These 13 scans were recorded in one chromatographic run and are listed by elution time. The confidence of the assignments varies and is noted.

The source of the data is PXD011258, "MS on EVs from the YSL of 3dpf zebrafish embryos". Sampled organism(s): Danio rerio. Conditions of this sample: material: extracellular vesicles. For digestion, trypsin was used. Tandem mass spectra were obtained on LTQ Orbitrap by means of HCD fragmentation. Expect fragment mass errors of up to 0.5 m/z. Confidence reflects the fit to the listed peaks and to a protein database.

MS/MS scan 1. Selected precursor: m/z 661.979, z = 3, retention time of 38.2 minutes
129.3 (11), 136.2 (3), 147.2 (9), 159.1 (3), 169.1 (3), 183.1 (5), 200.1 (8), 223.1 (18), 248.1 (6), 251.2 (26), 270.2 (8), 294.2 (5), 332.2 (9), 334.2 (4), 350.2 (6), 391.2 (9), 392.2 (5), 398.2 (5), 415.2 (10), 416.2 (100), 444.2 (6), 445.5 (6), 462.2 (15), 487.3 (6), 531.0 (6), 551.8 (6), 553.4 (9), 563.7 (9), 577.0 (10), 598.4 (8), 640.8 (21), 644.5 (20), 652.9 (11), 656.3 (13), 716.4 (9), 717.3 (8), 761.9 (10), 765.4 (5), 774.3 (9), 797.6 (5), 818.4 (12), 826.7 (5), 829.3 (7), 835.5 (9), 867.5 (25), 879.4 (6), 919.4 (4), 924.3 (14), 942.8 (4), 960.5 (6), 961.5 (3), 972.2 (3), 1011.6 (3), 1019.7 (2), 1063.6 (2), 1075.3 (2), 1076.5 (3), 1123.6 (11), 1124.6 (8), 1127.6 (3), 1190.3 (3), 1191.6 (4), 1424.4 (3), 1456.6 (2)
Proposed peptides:
1. HLVSNN[+0.9840]KDM[+15.9949]VHDDAPFK | 50%
2. HLVSN[+0.9840]NKDM[+15.9949]VHDDAPFK | 40%
Peak identities (top candidate): 147.2 -> y1, 223.1 -> a2, 251.2 -> b2, 294.2 -> y2, 332.2 -> b3-H2O, 350.2 -> b3, 391.2 -> y3, 415.2 -> y7(2+), 444.2 -> y4-H2O, 462.2 -> y4, 577.0 -> y5, 656.3 -> p-H2O(3+), 761.9 -> b13(2+), 765.4 -> y13-H2O(2+), 774.3 -> y13(2+), 797.6 -> b14(2+), 829.3 -> y7, 867.5 -> y15(2+), 919.4 -> b16(2+), 924.3 -> y16(2+), 1075.3 -> y9, 1190.3 -> y10

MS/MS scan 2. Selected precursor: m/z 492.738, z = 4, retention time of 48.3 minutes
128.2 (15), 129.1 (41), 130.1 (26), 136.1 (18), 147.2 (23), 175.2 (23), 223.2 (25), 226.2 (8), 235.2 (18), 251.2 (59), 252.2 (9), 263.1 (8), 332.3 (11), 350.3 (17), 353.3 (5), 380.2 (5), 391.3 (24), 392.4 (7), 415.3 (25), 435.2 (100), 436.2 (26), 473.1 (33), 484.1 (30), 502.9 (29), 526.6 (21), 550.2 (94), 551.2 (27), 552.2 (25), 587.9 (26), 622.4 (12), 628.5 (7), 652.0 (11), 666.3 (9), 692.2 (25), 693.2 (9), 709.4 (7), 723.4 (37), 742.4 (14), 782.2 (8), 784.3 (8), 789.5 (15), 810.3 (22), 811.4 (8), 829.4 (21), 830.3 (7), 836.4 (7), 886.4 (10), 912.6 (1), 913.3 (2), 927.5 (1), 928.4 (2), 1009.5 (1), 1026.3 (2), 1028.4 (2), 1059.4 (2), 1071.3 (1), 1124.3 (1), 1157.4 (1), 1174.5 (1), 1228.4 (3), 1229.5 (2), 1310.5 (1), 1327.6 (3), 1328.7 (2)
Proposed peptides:
1. HLVSNN[+0.9840]KDMVHDDAPFK | 65%
2. HLVSN[+0.9840]NKDMVHDDAPFK | 30%
Peak identities (top candidate): 129.1 -> y1-H2O, 147.2 -> y1, 223.2 -> a2, 251.2 -> b2, 332.3 -> b3-H2O, 350.3 -> b3, 391.3 -> y3, 392.4 -> y3 M+1, 415.3 -> y7(2+), 435.2 -> y11(3+), 502.9 -> b13(3+), 587.9 -> y10(2+), 652.0 -> y11(2+), 666.3 -> b6, 692.2 -> y6, 693.2 -> y6 M+1, 709.4 -> y12(2+), 789.5 -> b14(2+), 810.3 -> y14(2+), 829.4 -> y7, 830.3 -> y7 M+1, 928.4 -> y8, 1174.5 -> y10

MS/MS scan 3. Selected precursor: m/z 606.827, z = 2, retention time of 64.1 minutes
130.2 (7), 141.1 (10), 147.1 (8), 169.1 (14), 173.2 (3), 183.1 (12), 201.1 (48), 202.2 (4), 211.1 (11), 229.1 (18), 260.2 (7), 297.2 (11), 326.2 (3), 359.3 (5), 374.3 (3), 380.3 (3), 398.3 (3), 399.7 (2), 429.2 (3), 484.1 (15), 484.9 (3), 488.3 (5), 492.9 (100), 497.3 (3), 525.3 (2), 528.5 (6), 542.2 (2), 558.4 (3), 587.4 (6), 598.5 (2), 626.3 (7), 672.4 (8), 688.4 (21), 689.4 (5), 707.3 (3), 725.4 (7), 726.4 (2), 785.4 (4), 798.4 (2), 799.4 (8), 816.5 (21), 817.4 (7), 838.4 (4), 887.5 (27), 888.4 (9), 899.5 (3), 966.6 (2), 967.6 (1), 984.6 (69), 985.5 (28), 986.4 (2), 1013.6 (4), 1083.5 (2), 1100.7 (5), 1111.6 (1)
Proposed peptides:
1. [+42.0106]-DAPAQTVEVLK | 80%
Peak identities: 147.1 -> y1, 201.1 -> a2, 211.1 -> b2-H2O, 229.1 -> b2, 260.2 -> y2, 326.2 -> b3, 359.3 -> y3, 399.7 -> y7-H2O(2+), 484.1 -> y9-H2O(2+), 488.3 -> y4, 492.9 -> y9(2+), 497.3 -> a5, 528.5 -> y10(2+), 587.4 -> y5, 626.3 -> b6, 688.4 -> y6, 689.4 -> y6 M+1, 707.3 -> b7-H2O, 725.4 -> b7, 726.4 -> b7 M+1, 798.4 -> y7-H2O, 799.4 -> y7-NH3, 816.5 -> y7, 817.4 -> y7 M+1, 887.5 -> y8, 888.4 -> y8 M+1, 966.6 -> y9-H2O, 984.6 -> y9, 985.5 -> y9 M+1

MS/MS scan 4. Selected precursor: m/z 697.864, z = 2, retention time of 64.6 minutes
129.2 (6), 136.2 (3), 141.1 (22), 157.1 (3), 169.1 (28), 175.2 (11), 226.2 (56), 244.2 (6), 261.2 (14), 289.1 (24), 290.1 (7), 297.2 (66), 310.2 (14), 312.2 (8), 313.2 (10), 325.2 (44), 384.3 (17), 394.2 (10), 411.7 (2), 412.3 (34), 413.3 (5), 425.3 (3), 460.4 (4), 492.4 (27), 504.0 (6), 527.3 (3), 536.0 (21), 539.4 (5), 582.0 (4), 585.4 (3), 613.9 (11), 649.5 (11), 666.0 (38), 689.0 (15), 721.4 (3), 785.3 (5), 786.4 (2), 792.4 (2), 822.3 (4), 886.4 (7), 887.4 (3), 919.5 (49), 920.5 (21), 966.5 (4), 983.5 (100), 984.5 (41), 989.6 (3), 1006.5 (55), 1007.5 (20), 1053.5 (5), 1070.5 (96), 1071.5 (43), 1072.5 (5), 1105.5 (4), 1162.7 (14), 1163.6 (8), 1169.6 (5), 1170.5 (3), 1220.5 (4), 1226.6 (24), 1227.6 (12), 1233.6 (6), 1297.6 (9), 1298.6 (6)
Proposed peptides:
1. PAGVSPTVM[+15.9949]NLHR | 99%
Peak identities: 141.1 -> a2, 157.1 -> y1-H2O, 169.1 -> b2, 175.2 -> y1, 226.2 -> b3, 297.2 -> a4, 312.2 -> y2, 325.2 -> b4, 384.3 -> a5, 394.2 -> b5-H2O, 412.3 -> b5, 413.3 -> b5 M+1, 425.3 -> y3, 492.4 -> y8(2+), 536.0 -> y9(2+), 539.4 -> y4, 585.4 -> y10(2+), 613.9 -> y11(2+), 649.5 -> y12(2+), 689.0 -> p-H2O(2+), 785.3 -> y6, 786.4 -> y6 M+1, 886.4 -> y7, 887.4 -> y7 M+1, 966.5 -> y8-NH3, 983.5 -> y8, 984.5 -> y8 M+1, 1053.5 -> y9-NH3, 1070.5 -> y9, 1071.5 -> y9 M+1, 1169.6 -> y10, 1170.5 -> y10 M+1, 1220.5 -> b12, 1226.6 -> y11, 1227.6 -> y11 M+1, 1297.6 -> y12, 1298.6 -> y12 M+1

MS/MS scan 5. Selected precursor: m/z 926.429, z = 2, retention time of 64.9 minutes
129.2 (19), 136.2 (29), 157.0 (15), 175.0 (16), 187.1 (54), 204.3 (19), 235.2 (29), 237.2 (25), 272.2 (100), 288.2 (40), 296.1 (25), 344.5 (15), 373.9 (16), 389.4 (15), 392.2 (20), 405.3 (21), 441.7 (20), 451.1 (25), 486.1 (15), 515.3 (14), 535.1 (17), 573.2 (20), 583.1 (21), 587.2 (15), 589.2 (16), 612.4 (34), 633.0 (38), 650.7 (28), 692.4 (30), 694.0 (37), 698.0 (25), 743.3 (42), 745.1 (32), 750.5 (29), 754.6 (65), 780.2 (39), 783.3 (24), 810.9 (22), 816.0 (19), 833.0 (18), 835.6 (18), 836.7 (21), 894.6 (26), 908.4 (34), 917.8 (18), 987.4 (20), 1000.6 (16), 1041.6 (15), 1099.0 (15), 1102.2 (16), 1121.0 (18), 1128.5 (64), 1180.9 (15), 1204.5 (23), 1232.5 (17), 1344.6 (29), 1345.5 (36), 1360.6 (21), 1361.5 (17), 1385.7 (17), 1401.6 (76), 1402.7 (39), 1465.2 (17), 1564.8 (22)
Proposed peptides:
1. SVTYGSESNFNSQYLR | 99%
Peak identities: 136.2 -> imm(Y), 157.0 -> y1-H2O, 175.0 -> y1, 187.1 -> b2, 288.2 -> y2, 451.1 -> b4 or y3, 780.2 -> y6, 908.4 -> b9-NH3, 1041.6 -> y8, 1128.5 -> y9, 1344.6 -> y11, 1401.6 -> y12, 1402.7 -> y12 M+1, 1564.8 -> y13 or b14

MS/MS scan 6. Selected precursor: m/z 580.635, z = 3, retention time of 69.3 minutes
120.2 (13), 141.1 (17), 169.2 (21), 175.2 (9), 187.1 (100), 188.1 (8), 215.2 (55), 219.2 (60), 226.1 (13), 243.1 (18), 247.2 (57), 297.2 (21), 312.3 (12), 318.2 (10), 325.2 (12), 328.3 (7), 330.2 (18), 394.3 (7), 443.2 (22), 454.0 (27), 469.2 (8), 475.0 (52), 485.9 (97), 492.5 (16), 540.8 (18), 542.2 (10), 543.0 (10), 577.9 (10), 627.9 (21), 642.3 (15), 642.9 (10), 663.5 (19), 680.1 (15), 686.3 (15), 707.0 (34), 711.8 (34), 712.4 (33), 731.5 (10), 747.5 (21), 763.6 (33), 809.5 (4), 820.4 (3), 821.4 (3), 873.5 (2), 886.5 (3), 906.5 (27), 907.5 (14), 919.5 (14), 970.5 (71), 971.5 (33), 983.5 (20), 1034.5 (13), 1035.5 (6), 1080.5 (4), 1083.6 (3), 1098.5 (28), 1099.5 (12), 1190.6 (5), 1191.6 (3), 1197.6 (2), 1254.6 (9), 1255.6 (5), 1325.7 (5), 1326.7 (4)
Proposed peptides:
1. VFAPAGVS[+27.9949]PTVM[+15.9949]NLHR | 90%
Peak identities: 120.2 -> imm(F), 175.2 -> y1, 219.2 -> a2, 247.2 -> b2, 312.3 -> y2, 318.2 -> b3, 475.0 -> y13(3+), 492.5 -> y8(2+), 540.8 -> y9-H2O(2+), 627.9 -> y11(2+), 642.3 -> b7, 663.5 -> y12(2+), 686.3 -> y5, 711.8 -> y13(2+), 747.5 -> y14(2+), 886.5 -> y7, 983.5 -> y8, 1080.5 -> y9-H2O, 1098.5 -> y9, 1099.5 -> y9 M+1, 1197.6 -> y10, 1254.6 -> y11, 1255.6 -> y11 M+1, 1325.7 -> y12, 1326.7 -> y12 M+1

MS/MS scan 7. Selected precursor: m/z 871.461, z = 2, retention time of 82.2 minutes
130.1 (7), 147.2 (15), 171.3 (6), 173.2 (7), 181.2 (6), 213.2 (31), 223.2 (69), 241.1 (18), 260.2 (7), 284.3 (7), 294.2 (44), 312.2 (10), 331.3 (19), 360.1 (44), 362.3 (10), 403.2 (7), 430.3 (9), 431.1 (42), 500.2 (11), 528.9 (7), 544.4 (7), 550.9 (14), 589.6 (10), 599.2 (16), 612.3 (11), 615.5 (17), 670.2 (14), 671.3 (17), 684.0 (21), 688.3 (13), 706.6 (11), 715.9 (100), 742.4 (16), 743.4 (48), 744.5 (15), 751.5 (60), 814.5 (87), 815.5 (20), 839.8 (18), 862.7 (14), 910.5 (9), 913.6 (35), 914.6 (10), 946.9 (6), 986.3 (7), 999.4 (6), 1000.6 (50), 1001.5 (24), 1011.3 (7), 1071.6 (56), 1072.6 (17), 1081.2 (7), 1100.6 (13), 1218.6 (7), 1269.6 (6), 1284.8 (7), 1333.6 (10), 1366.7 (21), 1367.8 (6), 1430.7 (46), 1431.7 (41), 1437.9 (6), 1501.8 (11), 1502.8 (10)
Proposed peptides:
1. [+26.0157]-ITAPDM[+15.9949]ASVAGAANVAIK | 55%
Peak identities: 130.1 -> y1-NH3, 147.2 -> y1, 213.2 -> a2, 223.2 -> b2-H2O, 241.1 -> b2, 260.2 -> y2, 284.3 -> a3, 294.2 -> b3-H2O, 312.2 -> b3, 331.3 -> y3, 430.3 -> y4, 544.4 -> y5, 615.5 -> y6, 671.3 -> b6, 715.9 -> y15(2+), 742.4 -> b7, 743.4 -> y8, 744.5 -> y8 M+1, 751.5 -> y16(2+), 814.5 -> y9, 815.5 -> y9 M+1, 862.7 -> p-H2O(2+), 910.5 -> b9-H2O, 913.6 -> y10, 914.6 -> y10 M+1, 999.4 -> b10, 1000.6 -> y11, 1001.5 -> y11 M+1, 1071.6 -> y12, 1072.6 -> y12 M+1, 1218.6 -> y13, 1333.6 -> y14, 1430.7 -> y15, 1431.7 -> y15 M+1, 1501.8 -> y16, 1502.8 -> y16 M+1

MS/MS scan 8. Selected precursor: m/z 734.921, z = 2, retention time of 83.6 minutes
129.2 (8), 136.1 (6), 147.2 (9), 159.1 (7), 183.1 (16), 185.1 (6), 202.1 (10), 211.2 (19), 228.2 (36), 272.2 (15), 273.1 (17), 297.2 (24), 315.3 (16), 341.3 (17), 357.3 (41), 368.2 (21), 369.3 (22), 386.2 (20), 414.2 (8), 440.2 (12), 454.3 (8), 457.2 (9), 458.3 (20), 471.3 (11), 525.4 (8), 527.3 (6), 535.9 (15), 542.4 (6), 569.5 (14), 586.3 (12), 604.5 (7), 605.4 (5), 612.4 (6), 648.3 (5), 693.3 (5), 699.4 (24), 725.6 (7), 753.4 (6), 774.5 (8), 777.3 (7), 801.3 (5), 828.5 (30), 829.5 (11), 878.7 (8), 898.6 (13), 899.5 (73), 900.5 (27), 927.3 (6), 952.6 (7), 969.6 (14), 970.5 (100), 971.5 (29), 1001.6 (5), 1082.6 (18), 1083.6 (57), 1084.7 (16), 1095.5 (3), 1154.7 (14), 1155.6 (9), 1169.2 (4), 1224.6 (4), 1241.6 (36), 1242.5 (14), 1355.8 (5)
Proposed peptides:
1. LNSALAAQ[+0.9840]LQTPIK | 99%
Peak identities: 129.2 -> y1-H2O, 147.2 -> y1, 211.2 -> b2-NH3, 228.2 -> b2, 297.2 -> b3-H2O, 315.3 -> b3, 357.3 -> y3, 368.2 -> b4-H2O, 369.3 -> b4-NH3, 386.2 -> b4, 458.3 -> y4, 471.3 -> a5, 586.3 -> y5, 612.4 -> y12-H2O(2+), 699.4 -> y6, 753.4 -> b8-NH3, 828.5 -> y7, 829.5 -> y7 M+1, 899.5 -> y8, 900.5 -> y8 M+1, 952.6 -> y9-H2O, 970.5 -> y9, 971.5 -> y9 M+1, 1083.6 -> y10, 1084.7 -> y10 M+1, 1095.5 -> b11-NH3, 1154.7 -> y11, 1155.6 -> y11 M+1, 1241.6 -> y12, 1242.5 -> y12 M+1, 1355.8 -> y13

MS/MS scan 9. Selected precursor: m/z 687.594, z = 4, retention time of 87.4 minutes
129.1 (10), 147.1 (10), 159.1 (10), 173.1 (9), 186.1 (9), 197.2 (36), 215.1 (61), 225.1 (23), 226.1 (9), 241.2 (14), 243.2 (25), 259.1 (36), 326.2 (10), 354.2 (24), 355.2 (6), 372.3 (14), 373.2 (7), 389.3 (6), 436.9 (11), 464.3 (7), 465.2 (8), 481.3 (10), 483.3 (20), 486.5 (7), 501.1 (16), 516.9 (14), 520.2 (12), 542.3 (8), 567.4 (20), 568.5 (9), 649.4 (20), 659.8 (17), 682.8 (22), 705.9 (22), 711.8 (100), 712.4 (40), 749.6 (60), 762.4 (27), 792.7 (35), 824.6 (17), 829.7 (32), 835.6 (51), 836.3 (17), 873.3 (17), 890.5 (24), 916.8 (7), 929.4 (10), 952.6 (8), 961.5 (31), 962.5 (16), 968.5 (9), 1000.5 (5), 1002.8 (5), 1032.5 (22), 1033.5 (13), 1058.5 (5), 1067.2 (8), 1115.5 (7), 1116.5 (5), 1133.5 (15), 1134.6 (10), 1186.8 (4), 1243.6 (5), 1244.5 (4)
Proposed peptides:
1. ELEEISERLEEAGGATAAQIEMNKK picked at isotope +1 | 99%
Peak identities: 129.1 -> y1-H2O, 147.1 -> y1, 215.1 -> a2, 225.1 -> b2-H2O, 243.2 -> b2, 354.2 -> b3-H2O, 355.2 -> b3-H2O M+1, 372.3 -> b3 or y3-NH3, 389.3 -> y3, 481.3 -> y8(2+), 483.3 -> b4-H2O, 501.1 -> b4 or y15-H2O(3+), 516.9 -> y9(2+), 520.2 -> y4, 567.4 -> y10(2+), 649.4 -> y5, 659.8 -> y13(2+), 705.9 -> b12-H2O(2+) or y20-H2O(3+), 711.8 -> y20(3+), 749.6 -> y21(3+), 762.4 -> y6, 792.7 -> y22(3+), 824.6 -> y16(2+), 835.6 -> y23(3+), 890.5 -> y7, 929.4 -> b18(2+), 961.5 -> y8, 962.5 -> y8 M+1, 968.5 -> b8-H2O, 1032.5 -> y9, 1033.5 -> y9 M+1, 1067.2 -> y20(2+), 1115.5 -> y10-H2O, 1116.5 -> y10-H2O M+1, 1133.5 -> y10, 1134.6 -> y10 M+1

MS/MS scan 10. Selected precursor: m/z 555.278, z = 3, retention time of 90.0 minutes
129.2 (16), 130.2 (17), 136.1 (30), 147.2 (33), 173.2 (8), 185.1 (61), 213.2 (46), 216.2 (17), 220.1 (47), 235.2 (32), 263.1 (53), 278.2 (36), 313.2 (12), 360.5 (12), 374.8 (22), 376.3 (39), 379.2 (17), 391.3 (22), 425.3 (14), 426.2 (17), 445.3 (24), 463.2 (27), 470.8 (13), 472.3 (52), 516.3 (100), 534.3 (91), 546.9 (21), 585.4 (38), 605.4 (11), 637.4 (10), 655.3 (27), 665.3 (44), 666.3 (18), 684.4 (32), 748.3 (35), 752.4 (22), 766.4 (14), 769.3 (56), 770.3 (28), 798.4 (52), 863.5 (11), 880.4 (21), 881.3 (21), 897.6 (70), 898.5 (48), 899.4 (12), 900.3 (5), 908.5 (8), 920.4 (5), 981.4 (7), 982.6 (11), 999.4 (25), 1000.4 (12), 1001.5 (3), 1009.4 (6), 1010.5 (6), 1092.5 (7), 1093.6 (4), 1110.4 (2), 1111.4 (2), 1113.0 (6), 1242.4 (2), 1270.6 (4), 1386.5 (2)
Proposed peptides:
1. [+26.0157]-VHLSAMTENTYLMK | 90%
Peak identities: 130.2 -> y1-NH3, 136.1 -> imm(Y), 147.2 -> y1, 235.2 -> a2, 263.1 -> b2, 278.2 -> y2, 374.8 -> b7-H2O(2+), 376.3 -> b3, 391.3 -> y3, 445.3 -> b4-H2O, 463.2 -> b4, 516.3 -> b5-H2O, 534.3 -> b5, 546.9 -> b10-H2O(2+), 655.3 -> y5, 665.3 -> b6, 666.3 -> b6 M+1, 748.3 -> b7-H2O, 752.4 -> y6-NH3, 766.4 -> b7, 769.3 -> y6, 770.3 -> y6 M+1, 880.4 -> y7-H2O, 999.4 -> y8, 1000.4 -> y8 M+1, 1009.4 -> b9, 1092.5 -> b10-H2O, 1093.6 -> b10-H2O M+1, 1110.4 -> b10, 1270.6 -> y11-H2O

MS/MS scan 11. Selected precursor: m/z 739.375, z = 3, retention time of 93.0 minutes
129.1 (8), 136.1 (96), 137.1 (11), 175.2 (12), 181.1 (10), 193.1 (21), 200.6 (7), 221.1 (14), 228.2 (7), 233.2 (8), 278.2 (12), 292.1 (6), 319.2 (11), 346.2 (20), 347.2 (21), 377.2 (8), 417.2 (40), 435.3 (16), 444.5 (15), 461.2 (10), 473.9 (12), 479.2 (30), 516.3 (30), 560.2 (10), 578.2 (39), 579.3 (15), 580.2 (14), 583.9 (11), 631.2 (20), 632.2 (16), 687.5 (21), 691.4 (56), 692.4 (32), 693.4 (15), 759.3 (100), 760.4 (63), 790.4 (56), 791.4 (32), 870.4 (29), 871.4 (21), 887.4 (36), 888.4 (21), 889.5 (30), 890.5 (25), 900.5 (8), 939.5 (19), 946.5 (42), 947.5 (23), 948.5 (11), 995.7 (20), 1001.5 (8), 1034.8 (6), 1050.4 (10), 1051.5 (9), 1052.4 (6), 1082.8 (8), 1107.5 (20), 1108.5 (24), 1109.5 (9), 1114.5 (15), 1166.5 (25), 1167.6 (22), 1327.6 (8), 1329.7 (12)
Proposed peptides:
1. [+42.0106]-LDHAVLVVGYGYQGADVAGNR | 40%
Peak identities: 136.1 -> imm(Y), 175.2 -> y1, 346.2 -> y3, 417.2 -> y4, 461.2 -> b4-H2O, 473.9 -> b9(2+), 479.2 -> b4, 516.3 -> y5, 560.2 -> b5-H2O, 578.2 -> b5, 579.3 -> b5 M+1, 583.9 -> b11(2+), 631.2 -> y6, 691.4 -> b6, 692.4 -> b6 M+1, 759.3 -> y8, 760.4 -> y8 M+1, 790.4 -> b7, 791.4 -> b7 M+1, 870.4 -> y9-NH3, 887.4 -> y9, 888.4 -> y9 M+1, 889.5 -> b8, 900.5 -> b17(2+), 946.5 -> b9, 947.5 -> b9 M+1, 1050.4 -> y10, 1107.5 -> y11, 1166.5 -> b11, 1167.6 -> b11 M+1, 1327.6 -> y13, 1329.7 -> b12

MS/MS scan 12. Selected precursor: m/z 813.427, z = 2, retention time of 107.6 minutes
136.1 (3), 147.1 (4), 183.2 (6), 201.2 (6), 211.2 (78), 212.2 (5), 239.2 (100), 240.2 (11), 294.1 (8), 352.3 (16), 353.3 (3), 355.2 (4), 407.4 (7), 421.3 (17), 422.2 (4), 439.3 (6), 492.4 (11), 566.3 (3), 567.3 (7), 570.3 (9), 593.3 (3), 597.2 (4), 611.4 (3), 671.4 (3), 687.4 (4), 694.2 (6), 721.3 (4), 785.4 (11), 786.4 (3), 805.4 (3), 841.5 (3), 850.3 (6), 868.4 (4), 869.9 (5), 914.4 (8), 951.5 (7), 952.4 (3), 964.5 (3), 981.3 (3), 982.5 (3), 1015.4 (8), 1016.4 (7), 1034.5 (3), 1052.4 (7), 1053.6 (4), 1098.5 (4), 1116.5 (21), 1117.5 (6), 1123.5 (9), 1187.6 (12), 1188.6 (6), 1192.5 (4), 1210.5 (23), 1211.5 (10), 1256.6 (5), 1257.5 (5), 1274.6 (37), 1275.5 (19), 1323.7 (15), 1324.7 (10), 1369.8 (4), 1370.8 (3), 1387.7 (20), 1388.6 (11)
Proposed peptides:
1. [+26.0157]-VLISATTENTYLM[+15.9949]K | 75%
Peak identities: 136.1 -> imm(Y), 147.1 -> y1, 211.2 -> a2, 239.2 -> b2, 294.1 -> y2, 352.3 -> b3, 353.3 -> b3 M+1, 421.3 -> b4-H2O, 439.3 -> b4, 492.4 -> b5-H2O, 570.3 -> y4, 593.3 -> b6-H2O, 611.4 -> b6, 671.4 -> y5, 785.4 -> y6, 786.4 -> y6 M+1, 841.5 -> b8, 914.4 -> y7, 1015.4 -> y8, 1098.5 -> y9-H2O, 1116.5 -> y9, 1117.5 -> y9 M+1, 1187.6 -> y10, 1188.6 -> y10 M+1, 1256.6 -> y11-H2O, 1257.5 -> y11-NH3, 1274.6 -> y11, 1275.5 -> y11 M+1, 1369.8 -> y12-H2O, 1370.8 -> y12-H2O M+1, 1387.7 -> y12, 1388.6 -> y12 M+1

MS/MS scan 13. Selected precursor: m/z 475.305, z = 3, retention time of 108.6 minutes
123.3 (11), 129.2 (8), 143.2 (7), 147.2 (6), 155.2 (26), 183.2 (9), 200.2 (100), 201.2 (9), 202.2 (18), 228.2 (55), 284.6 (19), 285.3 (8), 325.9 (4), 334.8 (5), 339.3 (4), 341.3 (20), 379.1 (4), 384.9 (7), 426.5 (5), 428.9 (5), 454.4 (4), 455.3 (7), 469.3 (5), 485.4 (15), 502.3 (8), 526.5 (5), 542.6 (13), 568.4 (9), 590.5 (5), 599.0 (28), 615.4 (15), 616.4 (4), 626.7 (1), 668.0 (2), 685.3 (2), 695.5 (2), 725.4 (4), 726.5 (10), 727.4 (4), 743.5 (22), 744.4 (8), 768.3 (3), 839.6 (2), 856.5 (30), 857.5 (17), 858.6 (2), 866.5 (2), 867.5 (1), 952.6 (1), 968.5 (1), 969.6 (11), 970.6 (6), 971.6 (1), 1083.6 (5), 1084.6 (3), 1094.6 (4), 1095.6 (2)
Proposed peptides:
1. [+57.0215]-GILNILQLNLKK | 70%
Peak identities: 147.2 -> y1, 200.2 -> a2, 228.2 -> b2, 341.3 -> b3 or b6(2+), 428.9 -> y7(2+), 455.3 -> b4, 469.3 -> p-H2O(3+), 485.4 -> y8(2+), 502.3 -> y4, 542.6 -> y9(2+), 568.4 -> b5, 599.0 -> y10(2+), 615.4 -> y5, 616.4 -> y5 M+1, 726.5 -> y6-NH3, 727.4 -> y6-NH3 M+1, 743.5 -> y6, 744.4 -> y6 M+1, 839.6 -> y7-NH3, 856.5 -> y7, 857.5 -> y7 M+1, 969.6 -> y8, 970.6 -> y8 M+1, 1083.6 -> y9, 1084.6 -> y9 M+1